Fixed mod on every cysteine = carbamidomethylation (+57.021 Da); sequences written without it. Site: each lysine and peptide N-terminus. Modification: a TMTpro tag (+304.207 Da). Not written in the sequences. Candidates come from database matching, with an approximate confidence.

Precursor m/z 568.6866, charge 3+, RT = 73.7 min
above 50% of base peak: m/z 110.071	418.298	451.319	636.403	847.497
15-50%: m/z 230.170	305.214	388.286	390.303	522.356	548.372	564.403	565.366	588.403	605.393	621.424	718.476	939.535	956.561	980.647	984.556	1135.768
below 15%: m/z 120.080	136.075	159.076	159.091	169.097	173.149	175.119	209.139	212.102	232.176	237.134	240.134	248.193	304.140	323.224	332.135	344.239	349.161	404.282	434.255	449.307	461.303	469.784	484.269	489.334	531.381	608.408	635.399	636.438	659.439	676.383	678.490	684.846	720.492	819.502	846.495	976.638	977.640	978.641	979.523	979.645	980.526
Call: IFAPNHVVAK
Confidence: 99%
Close rivals: none
Modifications: only the fixed ones
Calculated mass: 1703.0380 Da
Error: +0.0 ppm
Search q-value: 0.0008
Source protein: Large ribosomal subunit protein eL20 (Rpl18a, P62717)
Species: Mus musculus
Peak identities: y1 (451.319), y2 (522.356), y3 (621.424), y4 (720.492), b1 (418.298), b2 (565.366), b3 (636.403), b5 (847.497), b6 (984.556), b6-NH3^2 (484.269), a1 (390.303), a3 (608.408), a5 (819.502), a6 (956.561), internal AP (169.097), internal HV-CO (209.139), internal PN (212.102), internal HV (237.134), internal PNH (349.161), imm H (110.071), imm F (120.080), cleaved tag (305.214)

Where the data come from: Derived from Mus musculus. Sample details: material: chondrocytes; extract: total protein (unenriched); fraction: 11. The proteins underwent trypsin digestion. Mass spectrometer used: Orbitrap Fusion Lumos.